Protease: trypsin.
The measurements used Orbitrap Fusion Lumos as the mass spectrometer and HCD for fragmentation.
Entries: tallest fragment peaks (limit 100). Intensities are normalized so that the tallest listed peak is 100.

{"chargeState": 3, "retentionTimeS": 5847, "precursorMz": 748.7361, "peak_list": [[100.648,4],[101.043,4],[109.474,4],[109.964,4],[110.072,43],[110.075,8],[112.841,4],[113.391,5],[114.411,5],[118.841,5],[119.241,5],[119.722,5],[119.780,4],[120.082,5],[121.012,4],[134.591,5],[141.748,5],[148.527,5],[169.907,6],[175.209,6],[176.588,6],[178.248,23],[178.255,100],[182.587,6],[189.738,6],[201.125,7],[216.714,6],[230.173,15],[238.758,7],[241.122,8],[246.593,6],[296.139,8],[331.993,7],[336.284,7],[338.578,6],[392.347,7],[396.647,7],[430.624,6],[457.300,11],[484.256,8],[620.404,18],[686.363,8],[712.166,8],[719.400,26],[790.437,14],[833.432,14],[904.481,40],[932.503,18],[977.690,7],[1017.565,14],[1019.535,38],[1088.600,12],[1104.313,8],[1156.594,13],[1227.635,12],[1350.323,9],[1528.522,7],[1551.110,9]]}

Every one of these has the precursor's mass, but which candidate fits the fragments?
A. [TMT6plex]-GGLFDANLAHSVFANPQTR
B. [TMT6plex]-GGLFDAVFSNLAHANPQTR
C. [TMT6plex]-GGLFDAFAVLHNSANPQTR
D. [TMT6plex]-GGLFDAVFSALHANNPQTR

A, namely [TMT6plex]-GGLFDANLAHSVFANPQTR.

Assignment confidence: confident
Fragment ions: y6 = 686.363; y7 = 833.432; y8 = 932.503; y9 = 1019.535; y10 = 1156.594; y11 = 1227.635; b3 = 457.300; b5 = 719.400; b6 = 790.437; b7 = 904.481; b8 = 1017.565; b9 = 1088.600; y4-NH3 = 484.256; int(AHS) = 296.139; Imm-H = 110.072; Imm-F = 120.082; intact tag = 230.173